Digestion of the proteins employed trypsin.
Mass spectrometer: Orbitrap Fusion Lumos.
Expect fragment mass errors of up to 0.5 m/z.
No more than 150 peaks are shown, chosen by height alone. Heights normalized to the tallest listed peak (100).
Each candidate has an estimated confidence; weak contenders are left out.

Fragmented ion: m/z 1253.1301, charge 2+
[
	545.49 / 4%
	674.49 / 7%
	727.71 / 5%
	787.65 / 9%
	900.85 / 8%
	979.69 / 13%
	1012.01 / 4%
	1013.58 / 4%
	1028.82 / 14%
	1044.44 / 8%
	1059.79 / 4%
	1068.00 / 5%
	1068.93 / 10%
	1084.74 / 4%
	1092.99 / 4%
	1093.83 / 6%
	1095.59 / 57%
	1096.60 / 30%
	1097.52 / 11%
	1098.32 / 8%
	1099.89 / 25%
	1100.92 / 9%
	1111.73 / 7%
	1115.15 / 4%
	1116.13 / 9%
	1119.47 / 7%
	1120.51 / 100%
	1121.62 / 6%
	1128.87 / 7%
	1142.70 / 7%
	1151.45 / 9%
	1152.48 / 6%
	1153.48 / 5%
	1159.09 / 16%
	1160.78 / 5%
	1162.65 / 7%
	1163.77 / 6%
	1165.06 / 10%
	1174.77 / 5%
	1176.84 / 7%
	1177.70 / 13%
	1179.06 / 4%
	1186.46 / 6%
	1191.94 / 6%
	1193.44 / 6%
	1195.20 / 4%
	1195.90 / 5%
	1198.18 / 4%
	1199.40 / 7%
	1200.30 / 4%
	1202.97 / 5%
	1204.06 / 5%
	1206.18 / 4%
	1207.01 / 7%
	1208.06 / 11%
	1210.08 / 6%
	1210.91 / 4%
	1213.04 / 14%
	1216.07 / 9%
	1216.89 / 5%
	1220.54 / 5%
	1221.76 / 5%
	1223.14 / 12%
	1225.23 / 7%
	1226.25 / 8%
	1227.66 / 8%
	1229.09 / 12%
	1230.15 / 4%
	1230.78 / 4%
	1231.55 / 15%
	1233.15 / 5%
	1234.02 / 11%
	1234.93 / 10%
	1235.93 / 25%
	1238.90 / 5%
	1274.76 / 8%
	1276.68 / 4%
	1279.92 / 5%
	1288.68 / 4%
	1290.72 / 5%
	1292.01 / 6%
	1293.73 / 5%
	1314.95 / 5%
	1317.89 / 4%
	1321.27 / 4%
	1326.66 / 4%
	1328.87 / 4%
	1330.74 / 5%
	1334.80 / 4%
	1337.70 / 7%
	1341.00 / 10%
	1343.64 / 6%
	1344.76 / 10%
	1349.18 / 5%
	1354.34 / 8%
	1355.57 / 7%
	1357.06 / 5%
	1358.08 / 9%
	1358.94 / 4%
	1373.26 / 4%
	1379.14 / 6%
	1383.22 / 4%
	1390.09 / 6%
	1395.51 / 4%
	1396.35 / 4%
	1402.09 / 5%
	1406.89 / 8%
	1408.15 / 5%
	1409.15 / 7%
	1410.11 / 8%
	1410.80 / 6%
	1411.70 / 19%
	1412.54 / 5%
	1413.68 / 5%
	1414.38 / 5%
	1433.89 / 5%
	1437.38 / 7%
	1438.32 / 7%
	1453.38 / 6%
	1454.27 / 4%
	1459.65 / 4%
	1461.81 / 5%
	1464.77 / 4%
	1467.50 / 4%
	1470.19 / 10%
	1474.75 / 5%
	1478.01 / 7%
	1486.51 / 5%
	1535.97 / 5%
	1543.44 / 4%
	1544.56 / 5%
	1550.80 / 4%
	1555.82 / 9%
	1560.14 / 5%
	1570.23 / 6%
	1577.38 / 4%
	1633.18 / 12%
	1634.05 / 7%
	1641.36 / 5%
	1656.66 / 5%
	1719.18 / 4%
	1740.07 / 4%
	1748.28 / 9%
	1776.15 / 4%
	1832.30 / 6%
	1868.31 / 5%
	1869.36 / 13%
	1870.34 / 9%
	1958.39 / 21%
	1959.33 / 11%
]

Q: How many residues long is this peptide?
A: Residues: 22.

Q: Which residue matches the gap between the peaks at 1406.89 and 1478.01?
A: A difference of 71.12 is observed; it matches alanine (A), residue mass 71.04.

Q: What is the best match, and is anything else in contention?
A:
1. MSSLEPIDYEQIAQLLEGLAER 0.99

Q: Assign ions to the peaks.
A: y5+ at 545.49, y6+ at 674.49, y7+ at 787.65, y8+ at 900.85, y9+ at 1028.82, y10+ at 1099.89, y11+ at 1213.04, y12+ at 1341.00, y13+ at 1470.19, y14+ at 1633.18, y15+ at 1748.28, y17+ at 1958.39, y17++ at 979.69, y18++ at 1044.44, b11+ at 1293.73, b12+ at 1406.89, b13+ at 1478.01, b15+ at 1719.18, b16+ at 1832.30, y11-NH3+ at 1195.90, y10+ iso1 at 1100.92, y14+ iso1 at 1634.05, y17+ iso1 at 1959.33